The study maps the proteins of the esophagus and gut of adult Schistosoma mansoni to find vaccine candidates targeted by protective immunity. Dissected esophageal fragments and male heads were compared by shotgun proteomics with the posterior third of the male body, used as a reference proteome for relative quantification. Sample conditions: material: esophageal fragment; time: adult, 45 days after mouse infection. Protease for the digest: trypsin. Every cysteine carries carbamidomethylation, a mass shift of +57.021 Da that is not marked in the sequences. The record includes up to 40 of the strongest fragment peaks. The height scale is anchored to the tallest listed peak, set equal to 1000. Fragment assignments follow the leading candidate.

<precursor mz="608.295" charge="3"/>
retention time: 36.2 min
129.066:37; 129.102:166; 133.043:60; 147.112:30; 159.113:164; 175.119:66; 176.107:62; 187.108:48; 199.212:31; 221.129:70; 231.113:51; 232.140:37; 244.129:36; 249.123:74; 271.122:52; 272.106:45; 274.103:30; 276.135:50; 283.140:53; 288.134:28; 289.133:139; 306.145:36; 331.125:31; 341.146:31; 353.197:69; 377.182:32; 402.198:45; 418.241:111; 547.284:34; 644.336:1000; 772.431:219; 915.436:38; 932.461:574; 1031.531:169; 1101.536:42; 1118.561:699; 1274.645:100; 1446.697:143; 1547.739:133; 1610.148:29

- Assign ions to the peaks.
  175.119 y1 +R, 232.140 y2 +G, 418.241 y4 +SV, 547.284 y5 +E, 644.336 y6 +P, 772.431 y7 +K, 932.461 y8 +C, 1031.531 y9 +V, 1118.561 y10 +S, 1274.645 y12 +GV, 1446.697 y14 +GD, 1547.739 y15 +T, 129.066 b2 +AG, 276.135 b3 +F, 377.182 b4 +T, 915.436 y8-17, 1101.536 y10-17, 159.113 internal-VS-28, 187.108 internal-VS, 221.129 internal-FT-28, 231.113 internal-FT-18, 244.129 internal-GVS, 249.123 internal-FT, 274.103 internal-TGD, 288.134 internal-GFT-18, 289.133 internal-CK, 306.145 internal-GFT, 331.125 internal-TGDG, 133.043 immonium C(cam)

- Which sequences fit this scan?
  AGFTGDGVSVCKPESVGR
Reliability: 99%

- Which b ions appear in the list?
  b2, b3 and b4.